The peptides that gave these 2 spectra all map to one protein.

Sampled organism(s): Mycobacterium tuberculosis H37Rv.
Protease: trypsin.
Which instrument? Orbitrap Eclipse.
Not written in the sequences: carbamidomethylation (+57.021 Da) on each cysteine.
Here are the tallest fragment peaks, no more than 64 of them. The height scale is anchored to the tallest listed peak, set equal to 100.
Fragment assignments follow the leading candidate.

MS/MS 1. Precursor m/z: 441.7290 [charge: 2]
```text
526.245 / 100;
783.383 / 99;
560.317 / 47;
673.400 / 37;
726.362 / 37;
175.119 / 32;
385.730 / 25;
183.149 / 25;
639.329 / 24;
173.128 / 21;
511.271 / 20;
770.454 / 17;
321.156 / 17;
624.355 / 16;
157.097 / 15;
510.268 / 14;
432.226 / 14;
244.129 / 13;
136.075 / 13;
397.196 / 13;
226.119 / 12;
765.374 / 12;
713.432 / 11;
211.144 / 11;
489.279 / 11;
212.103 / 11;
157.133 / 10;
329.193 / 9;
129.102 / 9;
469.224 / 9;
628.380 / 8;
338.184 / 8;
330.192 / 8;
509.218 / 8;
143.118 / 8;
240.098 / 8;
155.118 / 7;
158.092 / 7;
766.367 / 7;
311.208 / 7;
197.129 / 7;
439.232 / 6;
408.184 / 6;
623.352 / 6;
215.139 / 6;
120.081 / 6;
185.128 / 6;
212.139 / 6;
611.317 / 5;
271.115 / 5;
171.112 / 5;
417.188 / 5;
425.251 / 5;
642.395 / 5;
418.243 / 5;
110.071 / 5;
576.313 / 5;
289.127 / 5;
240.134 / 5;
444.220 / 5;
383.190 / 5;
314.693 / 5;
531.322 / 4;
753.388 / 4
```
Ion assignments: a2 at 129.102, imm(Y) at 136.075, internal-IG-CO at 143.118, b2 at 157.097, y1-NH3 at 158.092, internal-IG at 171.112, y1 at 175.119, b3-H2O at 226.119, b3 at 244.129, y2-NH3 at 321.156, y2 at 338.184, y7-H2O++ at 383.190, y3 at 469.224, y4-NH3 at 509.218, y4 at 526.245, y5 at 639.329, y6 at 726.362, y7-H2O at 765.374, y7 at 783.383
Likeliest peptide: VGSIGMYR [high]

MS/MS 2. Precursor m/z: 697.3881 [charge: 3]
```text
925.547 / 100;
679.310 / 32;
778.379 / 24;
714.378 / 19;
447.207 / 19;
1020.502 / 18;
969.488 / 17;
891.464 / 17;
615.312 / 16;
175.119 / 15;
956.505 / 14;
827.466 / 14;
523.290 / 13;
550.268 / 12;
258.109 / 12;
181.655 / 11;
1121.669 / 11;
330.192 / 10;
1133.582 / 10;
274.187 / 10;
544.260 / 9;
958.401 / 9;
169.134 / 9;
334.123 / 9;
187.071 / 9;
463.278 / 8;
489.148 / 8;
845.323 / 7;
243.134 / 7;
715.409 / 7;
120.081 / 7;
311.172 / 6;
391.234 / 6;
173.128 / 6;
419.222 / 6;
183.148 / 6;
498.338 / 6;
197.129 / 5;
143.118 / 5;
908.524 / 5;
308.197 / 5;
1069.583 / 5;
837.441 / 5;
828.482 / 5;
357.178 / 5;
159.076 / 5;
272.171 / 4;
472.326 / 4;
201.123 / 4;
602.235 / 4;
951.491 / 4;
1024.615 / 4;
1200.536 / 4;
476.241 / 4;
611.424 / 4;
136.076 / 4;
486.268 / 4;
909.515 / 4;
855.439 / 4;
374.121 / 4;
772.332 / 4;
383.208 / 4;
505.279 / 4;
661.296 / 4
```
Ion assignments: y1 at 175.119, internal-LPP at 308.197, internal-NPV at 311.172, b2 at 334.123, b3-CH4SO at 383.208, b3 at 447.207, y8++ at 463.278, y4 at 472.326, internal-PPLTN at 523.290, b4 at 544.260, y6 at 715.409, b7-H2O at 837.441, b7 at 855.439, y8-NH3 at 908.524, y8 at 925.547, b8 at 969.488, y9 at 1024.615, y10 at 1121.669
Likeliest peptide: M(ox)WLPPLTNPVPLNELIAR [high]
Probably co-isolated: ADAVDDEELLELVEM(ox)EVR/3 at m/z 697.67, with b2 at 187.071, b3 at 258.109, y2 at 274.187, b4 at 357.178, y4 at 550.268, y5 at 679.310, y6 at 778.379, b8 at 845.323, y7 at 891.464, b9 at 958.401, y8 at 1020.502, y9 at 1133.582, b11 at 1200.536

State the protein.
ESX-1 secretion system protein EccCb1 (eccCb1, P9WNB1).

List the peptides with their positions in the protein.
MWLPPLTNPVPLNELIAR (28-45), VGSIGMYR (166-173).

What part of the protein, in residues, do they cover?
Sequence coverage is 4% (26 of 591 residues).